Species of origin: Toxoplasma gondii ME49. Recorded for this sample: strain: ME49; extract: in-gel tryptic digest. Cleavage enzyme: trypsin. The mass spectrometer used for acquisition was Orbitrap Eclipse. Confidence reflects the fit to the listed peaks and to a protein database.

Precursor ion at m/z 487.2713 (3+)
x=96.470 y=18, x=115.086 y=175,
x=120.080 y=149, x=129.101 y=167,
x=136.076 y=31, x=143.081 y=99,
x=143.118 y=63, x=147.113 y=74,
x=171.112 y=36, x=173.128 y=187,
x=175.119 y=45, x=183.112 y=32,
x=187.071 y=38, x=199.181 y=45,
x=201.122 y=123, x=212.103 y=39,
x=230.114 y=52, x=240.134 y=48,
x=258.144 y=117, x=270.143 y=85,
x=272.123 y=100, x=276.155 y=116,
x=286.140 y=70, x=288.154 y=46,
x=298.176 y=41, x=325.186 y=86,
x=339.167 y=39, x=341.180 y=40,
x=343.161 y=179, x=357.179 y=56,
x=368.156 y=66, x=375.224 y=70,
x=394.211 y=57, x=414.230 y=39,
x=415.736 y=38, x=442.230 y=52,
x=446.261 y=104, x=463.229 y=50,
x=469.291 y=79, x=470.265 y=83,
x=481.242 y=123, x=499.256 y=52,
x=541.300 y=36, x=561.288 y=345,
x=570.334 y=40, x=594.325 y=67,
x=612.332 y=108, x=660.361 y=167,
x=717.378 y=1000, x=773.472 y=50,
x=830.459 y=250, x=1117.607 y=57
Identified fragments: 147.113 y1 +K | 276.155 y2 +E | 375.224 y3 +V | 446.261 y4 +A | 561.288 y5 +D | 660.361 y6 +V | 717.378 y7 +G | 830.459 y8 +L | 415.736 y8++ | 1117.607 y11 +SSL | 143.081 b2 +AA | 230.114 b3 +S | 129.101 y1-H2O | 258.144 y2-H2O | 212.103 b3-H2O | 325.186 b4-H2O | 499.256 b6-H2O | 612.332 b7-H2O | 115.086 a2 | 143.118 int(LG-CO) | 171.112 int(LG) | 173.128 int(SL-CO) | 183.112 int(SL-H2O) | 187.071 int(DA) | 201.122 int(SL) | 270.143 int(SLS-H2O) | 272.123 int(GVD) | 286.140 int(VDA) | 288.154 int(SLS) | 343.161 int(GVDA)
Rank 1: AASLSSLLGVDAVEK (very high, 99%)
Modifications: none
Monoisotopic mass: 1458.7930 Da
Mass error: -0.6 ppm
Matched intensity: 76%
Bond coverage: 11 of 14
Protein: MAG1 (MAG1, S8F4K6)
Residues: 329-343
Organism: Toxoplasma gondii
Observed mass: 1458.792 Da
Order not fixed by the main ion series: S5-L7